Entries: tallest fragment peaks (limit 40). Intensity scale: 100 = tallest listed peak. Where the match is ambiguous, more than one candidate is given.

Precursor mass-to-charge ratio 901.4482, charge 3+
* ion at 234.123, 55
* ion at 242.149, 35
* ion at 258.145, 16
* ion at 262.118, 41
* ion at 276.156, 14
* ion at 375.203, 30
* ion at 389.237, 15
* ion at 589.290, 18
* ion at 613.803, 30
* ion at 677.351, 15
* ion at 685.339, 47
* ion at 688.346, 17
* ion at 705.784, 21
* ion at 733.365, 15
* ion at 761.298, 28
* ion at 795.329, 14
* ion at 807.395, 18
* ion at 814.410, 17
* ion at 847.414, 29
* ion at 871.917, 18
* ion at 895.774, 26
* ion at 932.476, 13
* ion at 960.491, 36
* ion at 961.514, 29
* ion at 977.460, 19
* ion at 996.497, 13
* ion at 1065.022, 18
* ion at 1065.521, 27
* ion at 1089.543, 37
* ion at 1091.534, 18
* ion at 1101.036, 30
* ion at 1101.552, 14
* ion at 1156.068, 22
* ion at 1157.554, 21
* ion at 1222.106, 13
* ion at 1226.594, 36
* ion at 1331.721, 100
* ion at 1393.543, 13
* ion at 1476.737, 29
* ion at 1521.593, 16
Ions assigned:
276.156 → y2
389.237 → y3
733.365 → y6
847.414 → y7
960.491 → y8
1089.543 → y9
1226.594 → y10
613.803 → y10^2
996.497 → y16^2
1065.022 → y17^2
814.410 → y20^3
262.118 → b2
375.203 → b3
977.460 → b8
589.290 → b10^2
1476.737 → b12
807.395 → b13^2
871.917 → b14^2
1157.554 → b19^2
258.145 → y2-H2O
1091.534 → y18-H2O^2
1156.068 → y19-NH3^2
234.123 → a2
895.774 → prec-NH3^3
242.149 → internal-LQ
1065.521 → y17^2 13C
First choice: NFLQAHEHLSWLHEINSQELEK
Est. probability: 99%
PTMs: none; Elemental formula: C121H180N34O37; Share of listed intensity explained: 64%; Protein match: Nuclear pore complex protein Nup133 (NUP133, Q8WUM0); Neutral mass: 2701.323 Da

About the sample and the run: The sample analysed here came from Homo sapiens. Ions fragmented via HCD.